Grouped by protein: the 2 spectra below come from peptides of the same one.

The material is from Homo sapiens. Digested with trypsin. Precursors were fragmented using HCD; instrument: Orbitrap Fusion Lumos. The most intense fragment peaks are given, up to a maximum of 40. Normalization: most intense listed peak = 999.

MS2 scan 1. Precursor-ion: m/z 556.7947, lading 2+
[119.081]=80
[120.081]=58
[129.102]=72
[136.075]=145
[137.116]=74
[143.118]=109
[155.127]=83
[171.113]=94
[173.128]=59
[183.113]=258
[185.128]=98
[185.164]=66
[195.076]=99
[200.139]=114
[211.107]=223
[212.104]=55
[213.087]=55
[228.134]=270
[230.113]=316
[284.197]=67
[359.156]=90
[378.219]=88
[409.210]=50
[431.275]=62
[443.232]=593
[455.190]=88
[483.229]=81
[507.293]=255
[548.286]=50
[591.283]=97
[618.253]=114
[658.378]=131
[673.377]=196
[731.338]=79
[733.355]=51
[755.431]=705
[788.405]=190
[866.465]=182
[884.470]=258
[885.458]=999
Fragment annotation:
155.127 y1 +K[+8.0142]
431.275 y3 +YL
673.377 y5 +NQ
788.405 y6 +D
885.458 y7 +P
443.232 y7++
228.134 b2 +LN
137.116 y1-H2O
211.107 b2-NH3
200.139 a2
548.286 prec-NH3++
212.104 internal-NP
213.087 internal-PD
455.190 internal-PDNQ
618.253 internal-PDNQY
731.338 internal-PDNQYL
136.075 Y immonium
Candidate sequences:
* LNPDNQYLK[+8.0142]: near certain

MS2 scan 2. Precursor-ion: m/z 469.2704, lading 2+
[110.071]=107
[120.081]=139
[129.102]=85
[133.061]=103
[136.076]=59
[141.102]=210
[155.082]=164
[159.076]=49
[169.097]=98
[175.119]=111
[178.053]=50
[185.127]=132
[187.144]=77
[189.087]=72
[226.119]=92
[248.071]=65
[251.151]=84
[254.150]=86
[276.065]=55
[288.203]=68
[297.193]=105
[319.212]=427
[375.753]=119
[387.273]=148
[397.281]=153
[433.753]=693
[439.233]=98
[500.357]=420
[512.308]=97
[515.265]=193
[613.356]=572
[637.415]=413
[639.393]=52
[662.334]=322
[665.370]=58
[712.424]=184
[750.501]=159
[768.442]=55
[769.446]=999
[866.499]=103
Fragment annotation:
185.127 y1 +R[+10.0083]
397.281 y3 +VL
512.308 y4 +D
613.356 y5 +T
712.424 y6 +V
769.446 y7 +G
866.499 y8 +P
433.753 y8++
169.097 b2 +AP
226.119 b3 +G
141.102 a2
155.082 internal-PG
254.150 internal-PGV
Candidate sequences:
* APGVTDVLR[+10.0083]: near certain

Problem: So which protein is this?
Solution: Interferon-induced protein with tetratricopeptide repeats 2 (IFIT2, P09913).

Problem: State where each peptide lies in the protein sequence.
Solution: LNPDNQYLK (204-212), APGVTDVLR (243-251).

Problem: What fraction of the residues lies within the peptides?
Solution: Coverage 4% (18/472 residues).